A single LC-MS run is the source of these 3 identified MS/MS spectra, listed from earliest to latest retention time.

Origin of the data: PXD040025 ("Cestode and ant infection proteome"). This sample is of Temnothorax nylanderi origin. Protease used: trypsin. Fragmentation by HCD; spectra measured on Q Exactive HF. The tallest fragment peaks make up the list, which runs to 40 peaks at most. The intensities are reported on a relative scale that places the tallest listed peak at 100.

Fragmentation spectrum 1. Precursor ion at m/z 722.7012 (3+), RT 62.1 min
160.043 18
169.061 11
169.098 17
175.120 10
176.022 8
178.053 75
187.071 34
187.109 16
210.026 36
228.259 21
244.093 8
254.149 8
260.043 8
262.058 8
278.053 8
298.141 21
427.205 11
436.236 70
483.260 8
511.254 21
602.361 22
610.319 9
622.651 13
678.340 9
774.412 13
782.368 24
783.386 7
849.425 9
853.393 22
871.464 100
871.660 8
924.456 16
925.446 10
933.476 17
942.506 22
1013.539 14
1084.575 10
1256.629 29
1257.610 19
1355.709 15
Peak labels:
- b2-H2O+, 169.06
- internal PA, 169.10
- y1+, 175.12
- b2+, 187.07
- internal EGG, 244.09
- internal PAE, 298.14
- y8++, 436.24
- internal PAEGGV, 511.25
- y5+, 602.36
- y20+++, 622.65
- y14++, 678.34
- y7+, 774.41
- y18++, 849.43
- y8+, 871.46
- y20-H2O++, 924.46
- y20++, 933.48
- y9+, 942.51
- y10+, 1013.54
- y11+, 1084.58
- y13+, 1256.63
- y14+, 1355.71
Possible sequences: {"EGIPAEGGVVGDAAAPGDGKLER via the M+1 peak": "99%"}
Modifications: none; Formula: C91H149N27O34

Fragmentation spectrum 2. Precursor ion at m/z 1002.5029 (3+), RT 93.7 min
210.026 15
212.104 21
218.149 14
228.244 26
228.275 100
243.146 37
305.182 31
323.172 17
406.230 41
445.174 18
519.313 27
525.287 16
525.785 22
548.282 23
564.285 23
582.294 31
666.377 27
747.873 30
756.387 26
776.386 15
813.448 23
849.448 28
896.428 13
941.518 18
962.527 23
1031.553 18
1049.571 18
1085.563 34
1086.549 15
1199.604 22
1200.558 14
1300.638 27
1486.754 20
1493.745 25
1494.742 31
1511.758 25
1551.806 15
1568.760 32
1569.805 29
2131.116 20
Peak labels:
- internal PN, 212.10
- y2+, 218.15
- y3+, 305.18
- y4+, 406.23
- y5+, 519.31
- b10++, 525.29
- b10++ isotope, 525.79
- b5-H2O+, 564.29
- b5+, 582.29
- y6+, 666.38
- y14-NH3++, 747.87
- y14++, 756.39
- y15-NH3++, 776.39
- y7+, 813.45
- b8+, 849.45
- y8+, 941.52
- b9+, 962.53
- b10-H2O+, 1031.55
- b10+, 1049.57
- y10+, 1085.56
- y11+, 1199.60
- y12+, 1300.64
- b15+, 1493.75
- y14-NH3+, 1494.74
- y14+, 1511.76
- y15+, 1568.76
Possible sequences: {"LTHTEPGILSMANAGPNTNGSQFFITSAK via the M+1 peak": "95%"}
Modifications: none; Formula: C131H206N36O43S

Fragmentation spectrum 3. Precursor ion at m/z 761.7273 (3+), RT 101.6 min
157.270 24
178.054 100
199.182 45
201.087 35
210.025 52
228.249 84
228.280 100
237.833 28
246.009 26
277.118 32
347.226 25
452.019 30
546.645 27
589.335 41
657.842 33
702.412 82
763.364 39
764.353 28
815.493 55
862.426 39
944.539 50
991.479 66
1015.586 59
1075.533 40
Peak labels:
- y3+, 347.23
- y5+, 589.34
- y6+, 702.41
- b7+, 763.36
- y7+, 815.49
- b8+, 862.43
- y8+, 944.54
- b9+, 991.48
- y9+, 1015.59
Possible sequences: {"AKVGDYEVEFEAELLQNSIK via the M+1 peak": "90%"}
Modifications: none; Formula: C102H160N24O35